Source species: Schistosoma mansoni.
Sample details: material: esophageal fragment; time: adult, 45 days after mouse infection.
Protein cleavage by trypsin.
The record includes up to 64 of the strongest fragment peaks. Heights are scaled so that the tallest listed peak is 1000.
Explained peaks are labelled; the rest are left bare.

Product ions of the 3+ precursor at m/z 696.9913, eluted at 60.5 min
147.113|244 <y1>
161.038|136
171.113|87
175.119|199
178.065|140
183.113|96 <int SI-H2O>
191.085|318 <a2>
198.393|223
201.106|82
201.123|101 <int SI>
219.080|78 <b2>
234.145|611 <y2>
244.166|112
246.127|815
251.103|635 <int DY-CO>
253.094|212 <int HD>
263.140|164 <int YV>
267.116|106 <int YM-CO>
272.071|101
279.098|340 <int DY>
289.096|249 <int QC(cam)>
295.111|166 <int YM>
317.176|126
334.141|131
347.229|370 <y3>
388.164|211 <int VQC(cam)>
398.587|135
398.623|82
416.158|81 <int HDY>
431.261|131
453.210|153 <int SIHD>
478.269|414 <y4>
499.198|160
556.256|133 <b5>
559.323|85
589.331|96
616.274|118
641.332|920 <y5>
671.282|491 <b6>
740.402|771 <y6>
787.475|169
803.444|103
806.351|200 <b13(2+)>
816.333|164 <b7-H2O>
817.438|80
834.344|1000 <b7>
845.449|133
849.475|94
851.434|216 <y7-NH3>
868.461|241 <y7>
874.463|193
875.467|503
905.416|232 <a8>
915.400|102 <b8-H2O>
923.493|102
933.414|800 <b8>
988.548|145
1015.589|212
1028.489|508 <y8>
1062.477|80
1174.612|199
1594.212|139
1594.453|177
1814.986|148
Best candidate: SMSIHDYVQC(cam)QVYMLSK (confident)
Modified residues: carbamidomethylation on C10
Elemental formula: C90H141N23O28S3
Matched intensity: 66%
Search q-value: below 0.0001
Source protein: Elongation factor Tu (G4V780)
Location: 333-349
Measured neutral mass: 2087.952 Da